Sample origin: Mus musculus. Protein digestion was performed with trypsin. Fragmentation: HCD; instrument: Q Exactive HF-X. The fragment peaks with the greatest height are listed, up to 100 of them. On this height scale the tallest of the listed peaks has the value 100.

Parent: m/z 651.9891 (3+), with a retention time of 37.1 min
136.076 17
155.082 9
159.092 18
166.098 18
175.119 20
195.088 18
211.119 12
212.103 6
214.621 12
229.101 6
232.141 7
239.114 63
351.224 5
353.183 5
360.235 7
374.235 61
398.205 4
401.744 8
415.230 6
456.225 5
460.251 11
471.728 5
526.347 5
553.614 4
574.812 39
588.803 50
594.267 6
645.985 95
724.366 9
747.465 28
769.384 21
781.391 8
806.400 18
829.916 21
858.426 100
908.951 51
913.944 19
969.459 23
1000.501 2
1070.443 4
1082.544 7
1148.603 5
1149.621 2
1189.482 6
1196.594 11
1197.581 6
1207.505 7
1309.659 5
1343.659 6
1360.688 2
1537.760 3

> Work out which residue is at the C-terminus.
That is arginine (R).

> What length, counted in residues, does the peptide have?
18 residues in total.

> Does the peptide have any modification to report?
None.

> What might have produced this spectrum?
HTGPNSPDTANDGFVRLR
Confidence: 99%

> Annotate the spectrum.
858.426	y16²⁺
645.985	precursor-H2O³⁺
239.114	b2
374.235	y6²⁺
908.951	y17²⁺
574.812	y10²⁺
747.465	y6
829.916	y15²⁺
175.119	y1
211.119	a2
724.366	y13²⁺
155.082	internal GP
781.391	y14²⁺
1207.505	b12
1343.659	y12-NH3
1189.482	b12-H2O
594.267	b6
212.103	internal PN
526.347	y4-NH3
553.614	y15³⁺
1360.688	y12